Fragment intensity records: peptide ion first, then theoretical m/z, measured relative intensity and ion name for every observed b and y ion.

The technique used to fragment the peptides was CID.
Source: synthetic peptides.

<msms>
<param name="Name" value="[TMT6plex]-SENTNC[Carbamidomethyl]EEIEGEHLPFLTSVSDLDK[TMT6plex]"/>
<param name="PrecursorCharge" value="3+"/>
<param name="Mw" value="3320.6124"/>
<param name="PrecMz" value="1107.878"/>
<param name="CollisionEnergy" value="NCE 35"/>
<x>376.2757 446.2448 491.3027 560.2878 604.3867 661.3354 719.4137 725.9032 775.3784 782.4452 806.4457 850.9747 879.8755 905.5141 935.4090 936.4176 944.0067 992.5461 1008.5280 1058.4781 1064.4517 1093.5939 1115.0203 1165.5441 1193.4941 1194.1127 1206.6779 1209.0601 1258.5942 1302.1102 1306.5782 1353.7463 1359.6238 1381.6732 1416.1658 1435.6208 1438.6947 1450.7991 1473.6792 1492.6423 1563.8832 1621.6849 1758.7438 1871.8279</x>
<y>15 2 2 2 12 2 6 2 4 1 13 2 99 6 5 61 6 17 3 9 13 11 2 2 9 6 7 4 5 5 8 4 17 3 2 12 3 100 19 3 10 21 3 5</y>
<label>"y1+" "b2+" "y2+" "b3+" "y3+" "b4+" "y4+" "y11++" "b5+" "y12++" "y5+" "y13++" "b13++" "y6+" "b6+" "b14++" "y15++" "y7+" "y16++" "b16++" "b7+" "y8+" "b17++" "b18++" "b8+" "y19++" "y9+" "b19++" "b20++" "b21++" "b9+" "y10+" "b22++" "y22++" "b23++" "b10+" "y23++" "y11+" "b24++" "b11+" "y12+" "b12+" "b13+" "b14+"</label>
</msms>

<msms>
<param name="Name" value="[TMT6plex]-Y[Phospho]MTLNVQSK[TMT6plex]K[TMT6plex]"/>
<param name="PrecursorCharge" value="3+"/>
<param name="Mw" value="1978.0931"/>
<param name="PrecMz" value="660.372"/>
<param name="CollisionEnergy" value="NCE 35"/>
<x>367.2704 376.2757 410.7865 473.1999 474.8158 524.3500 581.3714 604.2404 637.9135 688.4373 705.2880 733.5336 753.9575 802.4196 818.3721 820.5657 932.4150 948.6243 1031.4834 1047.6926 1159.5420 1161.7356 1375.8673</x>
<y>14 67 69 40 73 86 100 32 39 40 26 25 66 50 44 70 87 34 41 8 18 20 2</y>
<label>"y2++" "y1+" "y3++" "b1+" "y4++" "y5++" "y6++" "b2+" "y7++" "y8++" "b3+" "y2+" "y9++" "b9++" "b4+" "y3+" "b5+" "y4+" "b6+" "y5+" "b7+" "y6+" "y8+"</label>
</msms>

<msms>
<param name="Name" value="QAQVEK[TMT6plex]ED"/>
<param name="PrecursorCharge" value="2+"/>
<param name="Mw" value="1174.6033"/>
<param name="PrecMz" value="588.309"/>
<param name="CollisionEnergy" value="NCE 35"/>
<x>200.1030 263.0874 328.1616 375.1976 424.7318 427.2299 457.2689 488.7611 521.7902 524.2796 556.2725 620.3453 749.3879 848.4563 913.5305 976.5148</x>
<y>4 6 10 3 7 9 28 19 100 30 42 79 90 41 8 11</y>
<label>"b2+" "y2+" "b3+" "y4++" "y5++" "b4+" "b6++" "y6++" "b7++" "y7++" "b5+" "y3+" "y4+" "y5+" "b6+" "y6+"</label>
</msms>